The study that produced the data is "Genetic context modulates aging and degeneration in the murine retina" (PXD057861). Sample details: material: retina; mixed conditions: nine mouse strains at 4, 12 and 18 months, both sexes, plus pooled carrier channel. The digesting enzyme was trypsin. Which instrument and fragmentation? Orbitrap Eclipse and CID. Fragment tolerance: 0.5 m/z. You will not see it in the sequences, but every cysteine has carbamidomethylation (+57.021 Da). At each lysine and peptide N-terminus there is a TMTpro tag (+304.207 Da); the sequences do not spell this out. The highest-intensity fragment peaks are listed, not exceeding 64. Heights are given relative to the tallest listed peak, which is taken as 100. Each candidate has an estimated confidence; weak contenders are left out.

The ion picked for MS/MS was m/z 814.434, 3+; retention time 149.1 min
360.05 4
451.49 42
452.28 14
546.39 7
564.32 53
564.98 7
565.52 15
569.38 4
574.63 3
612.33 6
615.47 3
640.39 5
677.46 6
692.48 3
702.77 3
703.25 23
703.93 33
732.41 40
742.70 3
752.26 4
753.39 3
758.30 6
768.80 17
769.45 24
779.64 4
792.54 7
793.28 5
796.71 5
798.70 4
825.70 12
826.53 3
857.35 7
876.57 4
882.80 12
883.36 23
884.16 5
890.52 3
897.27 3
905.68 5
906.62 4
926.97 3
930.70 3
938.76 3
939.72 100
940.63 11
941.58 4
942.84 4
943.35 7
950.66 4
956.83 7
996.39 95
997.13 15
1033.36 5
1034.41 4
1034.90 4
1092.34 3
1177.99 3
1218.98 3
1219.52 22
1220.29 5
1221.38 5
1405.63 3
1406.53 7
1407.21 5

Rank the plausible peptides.
QADADDIDAWMLDILK (prob. 99%)

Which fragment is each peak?
y1: 451.49
y2-H2O: 546.39
y2: 564.32
y3: 677.46
b10++: 703.25
b11++: 768.80
y4: 792.54
b12++: 825.70
y12++: 876.57
b13++: 883.36
y5: 905.68
b14++: 939.72
b15++: 996.39
b7: 1033.36
b9: 1219.52
b10: 1405.63

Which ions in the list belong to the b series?
b7, b9, b10, b11, b12, b13, b14 and b15.

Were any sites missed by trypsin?
No missed sites.

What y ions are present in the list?
y1, y2, y3, y4, y5 and y12.

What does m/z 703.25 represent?
The signal at m/z 703.25 corresponds to b10++, namely the first 10 residues (QADADDIDAW), charge 2+.